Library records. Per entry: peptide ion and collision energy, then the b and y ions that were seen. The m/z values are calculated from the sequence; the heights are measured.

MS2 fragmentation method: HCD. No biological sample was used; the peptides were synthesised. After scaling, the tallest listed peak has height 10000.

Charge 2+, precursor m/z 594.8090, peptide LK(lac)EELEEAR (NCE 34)
	175.1190  1174 "y1"
	246.1561  1844 "y2"
	314.2074  1838 "b2"
	375.1987  1021 "y3"
	443.2500  551 "b3"
	504.2412  858 "y4"
	538.2669  541 "y8^2+"
	572.2926  209 "b4"
	617.3253  2218 "y5"
	746.3679  2771 "y6"
	875.4105  10000 "y7"
	1075.5266  1647 "y8"

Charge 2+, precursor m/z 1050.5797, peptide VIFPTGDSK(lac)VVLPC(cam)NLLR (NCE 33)
	175.1190  3899 "y1"
	213.1598  10000 "b2"
	288.2030  1394 "y2"
	360.2282  912 "b3"
	401.2871  686 "y3"
	457.2809  516 "b4"
	515.3300  834 "y4"
	730.3770  741 "b7"
	1017.5251  953 "b9"
	1116.5935  1360 "b10"
	1542.8308  3291 "y13"

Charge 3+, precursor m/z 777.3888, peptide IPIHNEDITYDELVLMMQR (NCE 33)
	175.1190  6123 "y1"
	211.1441  1401 "b2"
	303.1775  2281 "y2"
	410.2034  776 "b7^2+"
	434.2180  3843 "y3"
	461.2871  978 "b4"
	565.2585  7427 "y4"
	656.3144  1460 "b11^2+"
	678.3426  10000 "y5"
	777.4109  6880 "y6"
	819.3995  3357 "b7"
	890.4951  1646 "y7"
	932.4836  3647 "b8"
	1019.5377  1775 "y8"
	1033.5312  1417 "b9"
	1134.5646  1515 "y9"
	1311.6216  1473 "b11"
	1440.6642  1788 "b12"

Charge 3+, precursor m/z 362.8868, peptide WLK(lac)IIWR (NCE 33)
	175.1190  9678 "y1"
	300.1707  1609 "b2"
	361.1983  7114 "y2"
	474.2823  10000 "y3"
	587.3664  3945 "y4"

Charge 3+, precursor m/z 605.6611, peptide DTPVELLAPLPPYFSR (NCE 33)
	175.1190  4167 "y1"
	217.0819  2000 "b2"
	262.1510  1445 "y2"
	335.1714  2429 "y5^2+"
	383.6978  6460 "y6^2+"
	669.3355  7129 "y5"
	766.3882  10000 "y6"
	976.5251  3213 "y8"

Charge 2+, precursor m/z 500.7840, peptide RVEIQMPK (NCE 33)
	147.1128  2209 "y1"
	244.1656  10000 "y2"
	249.6554  78 "b4^2+"
	256.1768  97 "b2"
	313.6847  596 "b5^2+"
	375.2061  1088 "y3"
	385.2194  1405 "b3"
	498.3035  2426 "b4"
	616.3487  145 "y5"
	626.3621  7642 "b5"
	745.3913  158 "y6"
	757.4025  8711 "b6"
	844.4597  202 "y7"
	854.4553  76 "b7"

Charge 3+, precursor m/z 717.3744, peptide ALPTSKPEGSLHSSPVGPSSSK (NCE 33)
	147.1128  2549 "y1"
	185.1284  4346 "b2"
	234.1448  1581 "y2"
	321.1768  1229 "y3"
	505.2617  2629 "y5"
	535.2673  1249 "y11^2+"
	562.2831  4985 "y6"
	663.8361  1008 "y14^2+"
	745.3859  999 "b15^2+"
	758.4043  6045 "y8"
	776.8837  10000 "y16^2+"
	840.9312  1617 "y17^2+"
	845.4363  4873 "y9"
	884.4472  2181 "y18^2+"
	932.4683  6992 "y10"
	934.9711  2059 "y19^2+"
	983.4974  7456 "y20^2+"
	1069.5272  1831 "y11"
	1326.6648  1007 "y14"
	1552.7601  2336 "y16"

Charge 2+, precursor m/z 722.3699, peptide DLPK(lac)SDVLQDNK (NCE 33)
	147.1128  1252 "y1"
	229.1183  1169 "b2"
	261.1557  2362 "y2"
	376.1827  1038 "y3"
	504.2412  878 "y4"
	608.3144  10000 "y10^2+"
	617.3253  1157 "y5"
	716.3937  757 "y6"
	831.4207  961 "y7"
	918.4527  4863 "y8"
	1118.5688  1600 "y9"
	1215.6216  3142 "y10"

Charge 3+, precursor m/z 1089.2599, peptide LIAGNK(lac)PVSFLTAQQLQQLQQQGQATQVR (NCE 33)
	175.1190  4917 "y1"
	227.1754  1865 "b2"
	274.1874  2615 "y2"
	402.2459  3516 "y3"
	503.2936  6436 "y4"
	574.3307  4829 "y5"
	669.3930  5386 "b6"
	702.3893  1974 "y6"
	759.4108  10000 "y7"
	865.5142  1460 "b8"
	887.4694  7056 "y8"
	1015.5280  7808 "y9"
	1099.6146  1946 "b10"
	1143.5865  9155 "y10"
	1256.6705  4585 "y11"
	1384.7291  3018 "y12"
	1512.7877  3096 "y13"
	1881.9889  1148 "y16"
	1882.0433  1148 "b17"

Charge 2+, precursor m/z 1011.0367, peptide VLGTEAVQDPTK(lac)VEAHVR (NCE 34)
	175.1190  4880 "y1"
	213.1598  2032 "b2"
	371.2289  968 "b4"
	411.2463  1215 "y3"
	482.2834  911 "y4"
	571.3086  1425 "b6"
	611.3260  1836 "y5"
	612.3226  779 "y10^2+"
	710.3944  1205 "y6"
	1108.6110  10000 "y9"
	1223.6378  2949 "y10"
	1351.6964  1967 "y11"

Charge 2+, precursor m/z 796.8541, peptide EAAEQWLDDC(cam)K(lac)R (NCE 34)
	175.1190  8394 "y1"
	201.0870  10000 "b2"
	272.1241  3586 "b3"

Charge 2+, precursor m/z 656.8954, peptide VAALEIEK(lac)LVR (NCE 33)
	171.1128  5884 "b2"
	175.1190  6035 "y1"
	242.1499  4854 "b3"
	274.1874  1368 "y2"
	355.2340  556 "b4"
	387.2714  794 "y3"
	484.2766  415 "b5"
	587.3875  2310 "y4"
	716.4301  4780 "y5"
	829.5142  8086 "y6"
	958.5568  10000 "y7"
	1071.6409  4250 "y8"
	1142.6780  4531 "y9"
	1213.7151  1704 "y10"

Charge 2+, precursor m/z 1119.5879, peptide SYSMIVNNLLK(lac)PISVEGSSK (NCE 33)
	147.1128  175 "y1"
	234.1448  498 "y2"
	251.1026  1104 "b2"
	321.1768  288 "y3"
	338.1347  2529 "b3"
	378.1983  1331 "y4"
	469.1751  756 "b4"
	507.2409  1644 "y5"
	582.2592  598 "b5"
	606.3093  875 "y6"
	681.3276  151 "b6"
	693.3414  2749 "y7"
	806.4254  327 "y8"
	903.4782  10000 "y9"
	909.4135  114 "b8"
	1022.4976  433 "b9"
	1103.5942  2891 "y10"
	1135.5817  75 "b10"
	1216.6783  1636 "y11"
	1329.7625  497 "y12"
	1443.8053  457 "y13"
	1557.8483  760 "y14"
	1656.9166  524 "y15"
	1770.0007  85 "y16"